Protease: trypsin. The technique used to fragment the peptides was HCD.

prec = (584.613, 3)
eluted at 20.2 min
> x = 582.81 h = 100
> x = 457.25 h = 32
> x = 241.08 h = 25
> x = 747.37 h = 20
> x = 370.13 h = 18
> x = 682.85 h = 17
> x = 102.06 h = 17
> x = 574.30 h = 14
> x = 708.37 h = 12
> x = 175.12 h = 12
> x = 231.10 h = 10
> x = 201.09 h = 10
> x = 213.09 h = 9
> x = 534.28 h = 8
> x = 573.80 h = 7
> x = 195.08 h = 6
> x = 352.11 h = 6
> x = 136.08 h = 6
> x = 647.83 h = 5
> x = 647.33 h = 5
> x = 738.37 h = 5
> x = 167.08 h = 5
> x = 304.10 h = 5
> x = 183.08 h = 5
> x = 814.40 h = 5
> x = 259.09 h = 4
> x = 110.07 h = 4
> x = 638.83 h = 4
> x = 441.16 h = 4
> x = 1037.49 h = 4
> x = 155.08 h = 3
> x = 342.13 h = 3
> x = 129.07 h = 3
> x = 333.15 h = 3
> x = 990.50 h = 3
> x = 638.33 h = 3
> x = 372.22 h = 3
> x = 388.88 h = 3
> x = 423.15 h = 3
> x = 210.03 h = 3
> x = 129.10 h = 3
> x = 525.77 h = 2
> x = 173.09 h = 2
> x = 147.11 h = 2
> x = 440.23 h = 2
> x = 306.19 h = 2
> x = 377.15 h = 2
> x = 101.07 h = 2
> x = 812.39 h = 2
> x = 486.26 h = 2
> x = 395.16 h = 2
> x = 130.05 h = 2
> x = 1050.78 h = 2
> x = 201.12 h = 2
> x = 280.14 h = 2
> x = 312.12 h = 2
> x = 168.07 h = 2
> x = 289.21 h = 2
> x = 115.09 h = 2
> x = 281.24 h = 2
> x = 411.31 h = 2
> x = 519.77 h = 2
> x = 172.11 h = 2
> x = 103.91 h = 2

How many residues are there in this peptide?
Residues: 15.

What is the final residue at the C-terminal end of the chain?
Residue: arginine (R).

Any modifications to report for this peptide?
The answer is no.

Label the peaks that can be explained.
175.12 y(1) +R, 457.25 y(4) +PGQ, 814.40 y(7) +EVE, 534.28 y(9)(2+) +PR, 582.81 y(10)(2+) +P, 647.33 y(11)(2+) +E, 682.85 y(12)(2+) +A, 747.37 y(13)(2+) +E, 259.09 b(2) +EE, 525.77 y(9)-NH3(2+), 573.80 y(10)-H2O(2+), 574.30 y(10)-NH3(2+), 638.33 y(11)-H2O(2+), 638.83 y(11)-NH3(2+), 738.37 y(13)-H2O(2+), 241.08 b(2)-H2O, 370.13 b(3)-H2O, 441.16 b(4)-H2O, 102.06 a(1), 231.10 a(2), 155.08 internal PG, 173.09 internal EA-CO, 183.08 internal EA-H2O, 201.09 internal EA, 708.37 internal PPREVE, 101.07 imm. Q, 647.83 y(11)(2+) isotope

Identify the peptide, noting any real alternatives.
EEEAEPPREVEPGQR, probability 0.99

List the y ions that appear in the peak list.
y1, y4, y7, y9, y10, y11, y12 and y13.

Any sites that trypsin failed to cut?
The enzyme failed to cut after R8, giving a count of 1.

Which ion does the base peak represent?
Ion y(10)(2+) is the peak at m/z 582.81: the last 10 residues (PPREVEPGQR), charge 2+.